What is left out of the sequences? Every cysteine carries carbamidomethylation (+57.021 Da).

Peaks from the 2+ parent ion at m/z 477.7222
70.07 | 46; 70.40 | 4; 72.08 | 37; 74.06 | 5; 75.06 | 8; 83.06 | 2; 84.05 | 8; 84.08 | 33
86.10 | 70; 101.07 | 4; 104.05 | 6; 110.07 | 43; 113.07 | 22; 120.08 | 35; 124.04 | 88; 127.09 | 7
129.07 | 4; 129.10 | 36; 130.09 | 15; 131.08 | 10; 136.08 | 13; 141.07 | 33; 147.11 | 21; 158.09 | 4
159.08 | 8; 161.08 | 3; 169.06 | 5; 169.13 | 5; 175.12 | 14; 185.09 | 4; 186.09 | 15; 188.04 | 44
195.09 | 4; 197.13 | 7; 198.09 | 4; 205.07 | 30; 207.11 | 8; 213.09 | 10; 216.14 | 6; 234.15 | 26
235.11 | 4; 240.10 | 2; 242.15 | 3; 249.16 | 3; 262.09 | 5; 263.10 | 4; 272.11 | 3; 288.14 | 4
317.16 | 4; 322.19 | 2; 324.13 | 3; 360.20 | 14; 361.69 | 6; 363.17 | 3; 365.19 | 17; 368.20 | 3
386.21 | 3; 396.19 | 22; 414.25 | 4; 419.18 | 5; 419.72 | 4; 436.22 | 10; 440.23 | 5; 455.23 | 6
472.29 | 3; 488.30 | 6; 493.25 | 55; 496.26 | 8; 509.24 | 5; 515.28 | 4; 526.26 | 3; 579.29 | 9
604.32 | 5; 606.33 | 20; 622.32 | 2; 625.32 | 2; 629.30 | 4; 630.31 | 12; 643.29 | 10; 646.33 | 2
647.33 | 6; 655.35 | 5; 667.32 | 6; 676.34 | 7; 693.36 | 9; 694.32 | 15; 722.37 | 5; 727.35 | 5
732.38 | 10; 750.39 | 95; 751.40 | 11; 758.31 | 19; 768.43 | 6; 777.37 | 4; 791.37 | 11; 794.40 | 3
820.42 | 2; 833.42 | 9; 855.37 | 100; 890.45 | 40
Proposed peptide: GM(+15.99)GSLGAMSK [99%]
Chemical formula: C37H67N11O14S2
Share of listed intensity explained: 37%
Bond coverage: 8 of 9
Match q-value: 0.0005
Residues the ladder does not order: G1-M2
Fragment ions: 84.08 [Imm-K-NH3], 86.10 [Imm-L/I], 104.05 [Imm-M], 129.10 [y1-H2O], 130.09 [y1-NH3], 141.07 [b2-CH4SO], 147.11 [y1], 198.09 [b3-CH4SO], 205.07 [b2], 216.14 [y2-H2O], 234.15 [y2], 242.15 [internal-LGA], 262.09 [b3], 365.19 [y3], 436.22 [y4], 493.25 [y5], 526.26 [b7-CH4SO], 606.33 [y6], 676.34 [y7-NH3], 693.36 [y7], 732.38 [y8-H2O], 750.39 [y8], 833.42 [y9-CH4SO]

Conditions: This one is from Enterobacter cloacae. Experimental condition: strain: ATCC 23355; material: cell lysate; extract: streptavidin enrichment of click-labelled proteins. The protease used was trypsin. The mass spectrometer used for acquisition was Q Exactive Plus. Where isotope peaks gave a fragment's charge, it was converted to its singly charged m/z.